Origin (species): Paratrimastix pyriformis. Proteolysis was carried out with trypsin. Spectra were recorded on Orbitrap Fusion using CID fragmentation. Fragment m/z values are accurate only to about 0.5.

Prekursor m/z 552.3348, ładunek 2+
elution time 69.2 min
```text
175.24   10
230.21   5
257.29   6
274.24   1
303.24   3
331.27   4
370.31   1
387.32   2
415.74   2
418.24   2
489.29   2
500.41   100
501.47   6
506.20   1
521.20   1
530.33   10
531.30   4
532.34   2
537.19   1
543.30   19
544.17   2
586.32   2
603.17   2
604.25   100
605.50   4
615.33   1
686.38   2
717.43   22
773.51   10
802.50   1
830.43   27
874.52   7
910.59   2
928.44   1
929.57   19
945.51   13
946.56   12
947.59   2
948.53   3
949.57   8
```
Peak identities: 175.24 = y(1), 257.29 = y(2)-NH3, 274.24 = y(2), 303.24 = a(1), 331.27 = b(1), 387.32 = y(3), 418.24 = b(2), 489.29 = b(3), 500.41 = y(4), 501.47 = y(4) isotope, 543.30 = prec-H2O 2+, 586.32 = b(4)-H2O, 604.25 = b(4), 717.43 = b(5), 773.51 = y(7), 830.43 = b(6), 929.57 = b(7)
Peptide: (+229.16)-TSADIIVR
Confidence: secure
Modified residues: a TMT 6/10/11-plex tag on the N-terminus
Calculated monoisotopic mass: 1102.6549 Da
Error: +0.1 ppm
Intensity explained: 79%
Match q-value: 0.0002
Source protein: Plant auxin-responsive GH3 (PAPYR_1799, A0ABQ8UTE5)
Organism: Paratrimastix pyriformis
Observed mass: 1102.655 Da
Order not shown by the fragments: none